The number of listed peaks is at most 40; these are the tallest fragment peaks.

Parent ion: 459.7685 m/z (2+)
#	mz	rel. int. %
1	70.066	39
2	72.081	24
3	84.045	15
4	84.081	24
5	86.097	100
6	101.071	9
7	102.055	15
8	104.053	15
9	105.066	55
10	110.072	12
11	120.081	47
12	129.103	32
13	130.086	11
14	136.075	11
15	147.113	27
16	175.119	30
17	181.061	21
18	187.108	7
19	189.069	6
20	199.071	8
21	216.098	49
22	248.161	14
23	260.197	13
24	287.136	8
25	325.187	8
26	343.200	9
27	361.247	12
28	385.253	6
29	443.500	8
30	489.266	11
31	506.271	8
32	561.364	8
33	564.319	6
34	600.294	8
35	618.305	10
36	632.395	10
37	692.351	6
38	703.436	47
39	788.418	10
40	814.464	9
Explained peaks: 147.113: y1 | 248.161: y2 | 361.247: y3 | 561.364: y5 | 632.395: y6 | 703.436: y7 | 216.098: b2 | 287.136: b3 | 129.103: y1-H2O | 130.086: y1-NH3 | 814.464: y8-NH3 | 199.071: b2-NH3 | 343.200: internal AASI | 84.045: Q-NH3 immonium | 84.081: K-NH3 immonium | 86.097: L/I immonium | 101.071: Q immonium
Leading candidate: SQAASILTK
Posterior probability: 99%
Formula: C39H71N11O14; Explained intensity: 51%; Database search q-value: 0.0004; Neutral mass: 917.522 Da

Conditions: The sample is from Homo sapiens. Sample conditions: material: cells; extract: anti-Flag immunoprecipitation. Proteolysis was carried out with trypsin. Data were collected with HCD fragmentation on Q Exactive HF.